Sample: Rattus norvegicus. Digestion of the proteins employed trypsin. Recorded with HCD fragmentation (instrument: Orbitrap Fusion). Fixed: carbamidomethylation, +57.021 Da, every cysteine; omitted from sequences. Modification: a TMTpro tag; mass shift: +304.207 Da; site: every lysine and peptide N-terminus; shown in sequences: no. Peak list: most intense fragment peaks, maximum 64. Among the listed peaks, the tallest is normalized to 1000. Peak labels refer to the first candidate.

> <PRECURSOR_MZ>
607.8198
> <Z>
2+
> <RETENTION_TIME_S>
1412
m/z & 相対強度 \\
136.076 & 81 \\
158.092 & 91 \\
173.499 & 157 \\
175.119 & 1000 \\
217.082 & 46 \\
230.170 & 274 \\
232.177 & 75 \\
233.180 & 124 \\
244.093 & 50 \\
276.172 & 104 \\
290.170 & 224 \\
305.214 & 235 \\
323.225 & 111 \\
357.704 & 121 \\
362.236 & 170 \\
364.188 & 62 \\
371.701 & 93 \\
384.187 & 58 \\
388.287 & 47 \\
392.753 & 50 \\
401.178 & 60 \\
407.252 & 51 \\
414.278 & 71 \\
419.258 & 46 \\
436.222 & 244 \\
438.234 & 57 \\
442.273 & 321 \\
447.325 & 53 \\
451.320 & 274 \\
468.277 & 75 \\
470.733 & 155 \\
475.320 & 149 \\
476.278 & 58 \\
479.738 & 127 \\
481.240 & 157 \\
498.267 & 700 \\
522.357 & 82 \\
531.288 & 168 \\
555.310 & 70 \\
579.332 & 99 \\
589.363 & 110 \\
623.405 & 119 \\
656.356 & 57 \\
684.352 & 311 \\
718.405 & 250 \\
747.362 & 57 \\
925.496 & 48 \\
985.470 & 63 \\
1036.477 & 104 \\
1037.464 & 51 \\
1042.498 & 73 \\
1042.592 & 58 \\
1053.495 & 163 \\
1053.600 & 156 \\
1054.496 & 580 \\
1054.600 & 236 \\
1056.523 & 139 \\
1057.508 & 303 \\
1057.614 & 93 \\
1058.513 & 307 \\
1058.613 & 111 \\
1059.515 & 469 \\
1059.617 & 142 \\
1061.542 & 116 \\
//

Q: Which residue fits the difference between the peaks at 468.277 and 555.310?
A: The gap amounts to 87.033; the matching residue is serine (S) at residue mass 87.032.

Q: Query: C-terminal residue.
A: It is arginine (R).

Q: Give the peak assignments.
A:
ion	m/z
y1	175.119
y4	531.288
y6	747.362
b1	468.277
b2	555.310
b3	684.352
b5	925.496
y1-NH3	158.092
y3-NH3	401.178
a3	656.356
imm(Y)	136.076
intact tag	305.214

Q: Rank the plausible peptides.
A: YSEIQDR - high, 95%

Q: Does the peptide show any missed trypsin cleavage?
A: No missed sites.

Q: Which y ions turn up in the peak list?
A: y1, y4 and y6.